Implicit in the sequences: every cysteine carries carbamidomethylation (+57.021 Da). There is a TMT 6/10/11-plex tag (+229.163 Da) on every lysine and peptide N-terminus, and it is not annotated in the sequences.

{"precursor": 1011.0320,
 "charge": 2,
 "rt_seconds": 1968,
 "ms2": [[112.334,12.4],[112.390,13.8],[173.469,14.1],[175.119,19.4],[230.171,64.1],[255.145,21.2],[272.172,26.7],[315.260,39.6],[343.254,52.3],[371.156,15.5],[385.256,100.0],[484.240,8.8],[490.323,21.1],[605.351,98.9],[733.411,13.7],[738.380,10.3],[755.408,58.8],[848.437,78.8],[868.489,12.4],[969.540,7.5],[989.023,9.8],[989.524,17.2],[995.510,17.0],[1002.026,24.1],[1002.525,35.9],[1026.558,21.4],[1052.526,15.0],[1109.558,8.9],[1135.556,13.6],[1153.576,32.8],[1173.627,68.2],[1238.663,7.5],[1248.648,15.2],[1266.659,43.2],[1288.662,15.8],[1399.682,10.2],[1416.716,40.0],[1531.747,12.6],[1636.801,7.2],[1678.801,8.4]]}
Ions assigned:
175.12: y1+
272.17: y2+
385.26: y3+
755.41: y7+
868.49: y8+
969.54: y9+
1026.56: y10+
1173.63: y11+
1288.66: y12+
1416.72: y13+
1531.75: y14+
1678.80: y15+
343.25: b1+
490.32: b2+
605.35: b3+
733.41: b4+
848.44: b5+
995.51: b6+
1052.53: b7+
1153.58: b8+
1266.66: b9+
1636.80: b13+
255.15: y2-NH3+
738.38: y7-NH3+
1399.68: y13-NH3+
1135.56: b8-H2O+
1248.65: b9-H2O+
315.26: a1+
1238.66: a9+
1002.03: precursor-H2O++
1002.53: precursor-NH3++
371.16: internal PGTD
484.24: internal PGTDL
230.17: intact tag
Candidate: IFDQDFGTLPGTDLPR
How sure: almost certain, 99%
Modified residues: only the fixed ones
Intensity explained: 93%
Observed mass: 2020.049 Da
Residues whose order the peaks leave open: P10-D13

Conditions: Biological source: Chlamydomonas reinhardtii. Conditions of this sample: material: extracellular vesicles from culture medium. For digestion, trypsin was used. The instrument was Orbitrap Fusion, and the fragmentation method was HCD.